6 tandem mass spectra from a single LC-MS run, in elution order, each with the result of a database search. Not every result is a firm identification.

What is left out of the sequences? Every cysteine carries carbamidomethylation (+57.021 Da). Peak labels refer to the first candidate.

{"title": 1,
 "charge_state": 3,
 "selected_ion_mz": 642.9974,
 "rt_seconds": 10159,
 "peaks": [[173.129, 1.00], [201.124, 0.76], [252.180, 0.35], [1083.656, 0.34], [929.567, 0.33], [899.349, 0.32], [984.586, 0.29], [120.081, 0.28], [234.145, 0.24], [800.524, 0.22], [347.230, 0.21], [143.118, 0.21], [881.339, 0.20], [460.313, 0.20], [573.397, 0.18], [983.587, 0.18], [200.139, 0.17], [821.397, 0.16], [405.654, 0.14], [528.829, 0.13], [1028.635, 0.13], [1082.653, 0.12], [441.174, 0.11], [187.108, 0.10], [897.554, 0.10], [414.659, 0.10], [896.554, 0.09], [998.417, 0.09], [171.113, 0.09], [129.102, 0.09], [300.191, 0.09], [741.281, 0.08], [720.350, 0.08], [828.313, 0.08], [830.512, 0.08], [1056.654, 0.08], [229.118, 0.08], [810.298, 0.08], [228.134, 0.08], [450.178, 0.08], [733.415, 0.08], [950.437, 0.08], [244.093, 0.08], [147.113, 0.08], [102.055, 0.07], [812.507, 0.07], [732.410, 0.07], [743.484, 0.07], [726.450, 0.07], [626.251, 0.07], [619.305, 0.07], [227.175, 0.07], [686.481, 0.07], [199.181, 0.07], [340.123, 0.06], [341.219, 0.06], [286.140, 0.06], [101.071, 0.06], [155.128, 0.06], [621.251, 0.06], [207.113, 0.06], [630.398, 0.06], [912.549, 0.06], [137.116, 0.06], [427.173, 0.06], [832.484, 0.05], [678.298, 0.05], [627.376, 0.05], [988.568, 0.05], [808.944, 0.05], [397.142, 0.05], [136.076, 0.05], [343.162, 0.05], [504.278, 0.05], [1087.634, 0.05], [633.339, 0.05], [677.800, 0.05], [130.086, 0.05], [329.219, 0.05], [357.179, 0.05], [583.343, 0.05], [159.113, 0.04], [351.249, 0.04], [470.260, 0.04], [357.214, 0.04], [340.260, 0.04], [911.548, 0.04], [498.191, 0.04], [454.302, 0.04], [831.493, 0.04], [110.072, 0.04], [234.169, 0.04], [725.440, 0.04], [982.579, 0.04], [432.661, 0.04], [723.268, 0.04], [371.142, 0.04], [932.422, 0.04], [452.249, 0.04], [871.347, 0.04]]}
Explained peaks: 147.11 [y_1] | 234.15 [y_2] | 347.23 [y_3] | 460.31 [y_4] | 573.40 [y_5] | 686.48 [y_6] | 800.52 [y_7] | 929.57 [y_8] | 1028.64 [y_9] | 340.12 [b_3] | 498.19 [b_5] | 626.25 [b_6] | 741.28 [b_7] | 371.14 [b_7^2] | 828.31 [b_8] | 414.66 [b_8^2] | 899.35 [b_9] | 450.18 [b_9^2] | 998.42 [b_10] | 621.25 [b_12^2] | 677.80 [b_13^2] | 129.10 [y_1-18] | 130.09 [y_1-17] | 329.22 [y_3-18] | 911.55 [y_8-18] | 912.55 [y_8-17] | 1082.65 [y_10-17] | 723.27 [b_7-18] | 810.30 [b_8-18] | 405.65 [b_8-18^2] | 881.34 [b_9-18] | 441.17 [b_9-18^2] | 340.26 [internal-LLL] | 341.22 [internal-NLL] | 343.16 [internal-VEN] | 357.18 [internal-ENL] | 454.30 [internal-NLLL] | 470.26 [internal-ENLL] | 101.07 [Q immonium] | 102.06 [E immonium] | 110.07 [H immonium] | 678.30 [b_13^2 M+1]
First choice: SN(deam)HSAQDSAVENLLLLSK 0.98
Mods: deamidation on N2; Observed mass: 1925.970 Da

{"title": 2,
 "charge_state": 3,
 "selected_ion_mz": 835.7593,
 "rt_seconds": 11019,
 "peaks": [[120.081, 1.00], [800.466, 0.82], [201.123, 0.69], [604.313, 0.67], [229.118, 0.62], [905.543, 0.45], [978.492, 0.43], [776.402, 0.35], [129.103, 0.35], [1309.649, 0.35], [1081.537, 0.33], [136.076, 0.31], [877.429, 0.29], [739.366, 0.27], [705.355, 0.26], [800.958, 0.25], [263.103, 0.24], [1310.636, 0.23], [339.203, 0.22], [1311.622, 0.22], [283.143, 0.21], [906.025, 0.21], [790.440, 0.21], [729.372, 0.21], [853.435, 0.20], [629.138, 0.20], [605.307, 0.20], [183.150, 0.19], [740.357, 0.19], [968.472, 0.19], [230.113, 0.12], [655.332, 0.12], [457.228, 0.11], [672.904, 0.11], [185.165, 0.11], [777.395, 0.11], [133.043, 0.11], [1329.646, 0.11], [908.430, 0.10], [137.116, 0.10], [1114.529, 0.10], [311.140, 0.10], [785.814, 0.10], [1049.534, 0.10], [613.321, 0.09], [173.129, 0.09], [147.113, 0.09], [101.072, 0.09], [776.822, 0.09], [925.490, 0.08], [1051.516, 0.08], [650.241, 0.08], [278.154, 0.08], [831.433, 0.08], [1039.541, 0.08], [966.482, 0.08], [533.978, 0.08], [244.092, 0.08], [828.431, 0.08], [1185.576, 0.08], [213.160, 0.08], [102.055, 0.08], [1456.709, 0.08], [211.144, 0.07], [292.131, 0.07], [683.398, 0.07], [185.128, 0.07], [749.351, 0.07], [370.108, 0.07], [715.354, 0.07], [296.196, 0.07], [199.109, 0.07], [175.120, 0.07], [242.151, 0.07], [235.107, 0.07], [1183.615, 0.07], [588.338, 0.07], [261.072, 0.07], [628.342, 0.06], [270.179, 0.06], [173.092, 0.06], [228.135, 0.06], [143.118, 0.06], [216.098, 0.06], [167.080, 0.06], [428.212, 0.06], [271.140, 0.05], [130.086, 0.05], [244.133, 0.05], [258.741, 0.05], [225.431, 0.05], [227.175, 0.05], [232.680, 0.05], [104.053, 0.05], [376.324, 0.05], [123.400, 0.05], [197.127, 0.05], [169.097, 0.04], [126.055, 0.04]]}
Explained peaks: 147.11 [y_1] | 278.15 [y_2] | 604.31 [y_5] | 705.36 [y_6] | 776.40 [y_7] | 877.43 [y_8] | 978.49 [y_9] | 1049.53 [y_10] | 1311.62 [y_12] | 229.12 [b_2] | 457.23 [b_4] | 613.32 [b_6] | 1081.54 [b_10] | 1309.65 [b_12] | 655.33 [b_12^2] | 1456.71 [b_13] | 129.10 [y_1-18] | 130.09 [y_1-17] | 201.12 [a_2] | 428.21 [internal-TPTQ] | 101.07 [Q immonium] | 104.05 [M immonium] | 120.08 [F immonium]
First choice: DLLN(deam)GVKPQDIDFATTATPTQMK 0.99
Mods: deamidation on N4; Observed mass: 2504.256 Da

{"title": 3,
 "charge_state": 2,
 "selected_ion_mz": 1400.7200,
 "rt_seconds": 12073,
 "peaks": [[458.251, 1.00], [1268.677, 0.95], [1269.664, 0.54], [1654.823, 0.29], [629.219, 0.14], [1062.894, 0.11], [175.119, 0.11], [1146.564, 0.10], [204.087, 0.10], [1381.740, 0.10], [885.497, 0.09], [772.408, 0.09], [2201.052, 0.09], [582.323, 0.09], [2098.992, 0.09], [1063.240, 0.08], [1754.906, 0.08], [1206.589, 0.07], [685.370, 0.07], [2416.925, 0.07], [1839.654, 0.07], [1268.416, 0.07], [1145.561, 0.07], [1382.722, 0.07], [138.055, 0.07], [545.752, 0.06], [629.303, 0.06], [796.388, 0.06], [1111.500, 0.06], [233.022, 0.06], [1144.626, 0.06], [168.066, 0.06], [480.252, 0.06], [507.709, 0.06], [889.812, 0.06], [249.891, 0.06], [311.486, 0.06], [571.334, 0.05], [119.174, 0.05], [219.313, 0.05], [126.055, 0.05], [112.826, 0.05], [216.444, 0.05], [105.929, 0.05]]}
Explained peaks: 175.12 [y_1] | 458.25 [y_3] | 571.33 [y_4] | 685.37 [y_5] | 772.41 [y_6] | 885.50 [y_7] | 1268.68 [y_11] | 1381.74 [y_12] | 1654.82 [y_15] | 1145.56 [b_12] | 582.32 [b_6-18] | 1146.56 [b_12 M+1]
First choice: SVVNSITGSSNVGDTLPTGQLSNIPWR selected as M+1 0.40; else SVVNSITGSSNVGDTLPTGQ(deam)LSNIPWR 0.30; else SVVNSITGSSN(deam)VGDTLPTGQLSNIPWR 0.15
Observed mass: 2799.425 Da (M+1 peak)

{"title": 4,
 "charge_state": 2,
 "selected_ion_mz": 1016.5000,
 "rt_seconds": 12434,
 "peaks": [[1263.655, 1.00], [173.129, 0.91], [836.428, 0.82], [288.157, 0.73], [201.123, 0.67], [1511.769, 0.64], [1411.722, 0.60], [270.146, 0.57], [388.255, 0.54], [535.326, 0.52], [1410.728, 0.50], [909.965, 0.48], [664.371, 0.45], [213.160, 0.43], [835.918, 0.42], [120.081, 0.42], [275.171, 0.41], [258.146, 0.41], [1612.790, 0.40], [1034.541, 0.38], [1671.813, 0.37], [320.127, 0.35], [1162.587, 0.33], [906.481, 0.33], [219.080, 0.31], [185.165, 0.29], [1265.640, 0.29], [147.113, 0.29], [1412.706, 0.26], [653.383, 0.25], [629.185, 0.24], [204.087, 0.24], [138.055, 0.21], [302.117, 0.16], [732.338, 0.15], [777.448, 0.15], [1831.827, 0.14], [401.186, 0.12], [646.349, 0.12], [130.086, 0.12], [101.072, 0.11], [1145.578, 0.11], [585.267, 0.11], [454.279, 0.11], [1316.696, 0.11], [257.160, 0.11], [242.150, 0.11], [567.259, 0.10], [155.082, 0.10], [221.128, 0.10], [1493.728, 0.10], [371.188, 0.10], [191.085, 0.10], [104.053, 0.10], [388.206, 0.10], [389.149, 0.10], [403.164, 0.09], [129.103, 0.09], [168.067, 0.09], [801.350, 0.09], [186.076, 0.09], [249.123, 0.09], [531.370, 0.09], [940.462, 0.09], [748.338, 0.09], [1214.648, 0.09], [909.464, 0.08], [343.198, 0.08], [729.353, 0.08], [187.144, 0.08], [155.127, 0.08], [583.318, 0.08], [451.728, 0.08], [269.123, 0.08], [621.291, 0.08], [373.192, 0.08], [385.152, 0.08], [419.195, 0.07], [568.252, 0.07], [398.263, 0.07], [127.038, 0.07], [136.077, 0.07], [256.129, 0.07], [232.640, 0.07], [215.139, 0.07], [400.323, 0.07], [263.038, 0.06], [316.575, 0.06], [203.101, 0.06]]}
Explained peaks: 147.11 [y_1] | 275.17 [y_2] | 388.26 [y_3] | 535.33 [y_4] | 664.37 [y_5] | 777.45 [y_6] | 906.48 [y_7] | 1034.54 [y_8] | 1263.66 [y_10] | 1410.73 [y_11] | 1511.77 [y_12] | 201.12 [b_2] | 288.16 [b_3] | 419.20 [b_4] | 621.29 [b_6] | 129.10 [y_1-18] | 130.09 [y_1-17] | 257.16 [y_2-18] | 258.15 [y_2-17] | 646.35 [y_5-18] | 1145.58 [y_9-17] | 270.15 [b_3-18] | 401.19 [b_4-18] | 173.13 [a_2] | 191.09 [internal-SM-28] | 203.10 [internal-TT] | 219.08 [internal-SM] | 221.13 [internal-TF-28] | 242.15 [internal-LQ] | 249.12 [internal-TF] | 302.12 [internal-SMT-18] | 320.13 [internal-SMT] | 101.07 [Q immonium] | 104.05 [M immonium] | 120.08 [F immonium] | 1411.72 [y_11 M+1]
First choice: SISMTTFTQQEIEFLQK selected as M+1 0.90
Mods: none; Observed mass: 2030.985 Da (M+1 peak)

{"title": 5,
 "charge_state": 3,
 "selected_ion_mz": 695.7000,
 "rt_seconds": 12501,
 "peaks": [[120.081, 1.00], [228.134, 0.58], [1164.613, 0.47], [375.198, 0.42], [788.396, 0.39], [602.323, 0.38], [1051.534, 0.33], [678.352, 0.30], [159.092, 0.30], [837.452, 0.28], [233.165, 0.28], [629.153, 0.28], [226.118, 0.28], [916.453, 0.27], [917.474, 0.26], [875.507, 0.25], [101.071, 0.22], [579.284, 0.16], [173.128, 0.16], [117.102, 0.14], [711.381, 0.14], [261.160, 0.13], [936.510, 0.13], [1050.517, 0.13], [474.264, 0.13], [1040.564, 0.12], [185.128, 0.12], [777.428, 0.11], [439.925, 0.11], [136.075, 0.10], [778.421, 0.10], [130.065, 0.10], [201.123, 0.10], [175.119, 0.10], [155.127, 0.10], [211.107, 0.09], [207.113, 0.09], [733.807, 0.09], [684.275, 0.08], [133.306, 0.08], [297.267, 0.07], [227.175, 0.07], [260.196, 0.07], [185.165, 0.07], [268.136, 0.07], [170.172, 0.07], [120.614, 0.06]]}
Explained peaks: 175.12 [y_1] | 375.20 [y_3] | 474.26 [y_4] | 602.32 [y_5] | 788.40 [y_6] | 916.45 [y_7] | 1040.56 [b_11] | 875.51 [b_10-18] | 101.07 [Q immonium] | 120.08 [F immonium] | 159.09 [W immonium]
First choice: LPGPLGTVASFQ(deam)QWQVAER 0.50; else LPGPLGTVASFQQWQVAER selected as M+1 0.35
Observed mass: 2084.078 Da

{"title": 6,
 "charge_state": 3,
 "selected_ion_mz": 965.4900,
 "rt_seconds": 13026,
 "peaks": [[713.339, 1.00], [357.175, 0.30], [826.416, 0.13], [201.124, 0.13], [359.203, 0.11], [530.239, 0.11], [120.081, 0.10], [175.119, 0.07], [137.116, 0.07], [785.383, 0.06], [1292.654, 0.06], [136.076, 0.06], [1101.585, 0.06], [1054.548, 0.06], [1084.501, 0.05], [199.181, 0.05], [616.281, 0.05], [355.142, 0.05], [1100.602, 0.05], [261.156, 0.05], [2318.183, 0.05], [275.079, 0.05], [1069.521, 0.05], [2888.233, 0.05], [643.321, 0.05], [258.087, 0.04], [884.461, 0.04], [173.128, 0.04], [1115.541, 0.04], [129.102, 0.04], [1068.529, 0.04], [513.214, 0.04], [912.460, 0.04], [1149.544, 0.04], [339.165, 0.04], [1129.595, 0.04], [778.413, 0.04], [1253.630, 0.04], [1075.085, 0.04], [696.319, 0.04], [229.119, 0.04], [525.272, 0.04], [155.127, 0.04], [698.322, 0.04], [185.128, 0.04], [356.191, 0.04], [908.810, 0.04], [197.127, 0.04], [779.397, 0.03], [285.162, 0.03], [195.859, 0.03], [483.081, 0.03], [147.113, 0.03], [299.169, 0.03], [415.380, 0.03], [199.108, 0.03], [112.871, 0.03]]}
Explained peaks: 175.12 [y_1] | 359.20 [y_3] | 616.28 [y_5] | 713.34 [y_6] | 357.18 [y_6^2] | 826.42 [y_7] | 1069.52 [y_9] | 1253.63 [y_11] | 185.13 [b_2] | 530.24 [b_5] | 643.32 [b_6] | 785.38 [b_8] | 884.46 [b_9] | 696.32 [y_6-17] | 513.21 [b_5-17] | 199.11 [internal-TP] | 201.12 [internal-VE-28] | 229.12 [internal-VE] | 275.08 [internal-CN] | 299.17 [internal-NAL] | 355.14 [internal-PPC]
First choice: AICNALAAVETPEITSALN(deam)QLPPCPSR 0.40; else AICNALAAVETPEITSALNQ(deam)LPPCPSR 0.35; else AICNALAAVETPEITSALNQLPPCPSR selected as M+1 0.15
Observed mass: 2893.448 Da

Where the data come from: Organism of origin: Homo sapiens. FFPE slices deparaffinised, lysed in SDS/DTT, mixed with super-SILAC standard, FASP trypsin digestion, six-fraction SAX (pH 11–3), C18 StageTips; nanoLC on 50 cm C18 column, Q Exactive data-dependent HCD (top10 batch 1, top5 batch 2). The proteins had been digested by trypsin. The experiment used HCD for fragmentation.